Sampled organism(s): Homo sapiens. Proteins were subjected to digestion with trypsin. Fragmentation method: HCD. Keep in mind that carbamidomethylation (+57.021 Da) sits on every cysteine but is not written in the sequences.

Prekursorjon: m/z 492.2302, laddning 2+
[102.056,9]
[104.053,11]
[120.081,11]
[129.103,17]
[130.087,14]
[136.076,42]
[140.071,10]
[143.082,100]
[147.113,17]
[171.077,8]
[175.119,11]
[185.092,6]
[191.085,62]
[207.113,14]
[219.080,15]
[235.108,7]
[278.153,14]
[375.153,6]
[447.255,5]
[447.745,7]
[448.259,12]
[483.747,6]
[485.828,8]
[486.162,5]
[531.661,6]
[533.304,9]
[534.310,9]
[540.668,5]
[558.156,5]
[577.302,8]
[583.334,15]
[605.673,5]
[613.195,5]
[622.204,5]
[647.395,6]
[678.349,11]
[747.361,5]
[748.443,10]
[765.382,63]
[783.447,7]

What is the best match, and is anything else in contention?
SMSTEGLMK
Match probability: 99%
Close rivals: none

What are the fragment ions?
102.056 Imm-E
104.053 Imm-M
129.103 y1-H2O
130.087 y1-NH3
147.113 y1
191.085 a2
219.080 b2
278.153 y2
375.153 internal STEG
448.259 y4
577.302 y5
678.349 y6
765.382 y7

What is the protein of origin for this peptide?
Citrate synthase, mitochondrial (CS, O75390), residues 451 to 459.

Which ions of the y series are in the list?
y1, y2, y4, y5, y6 and y7.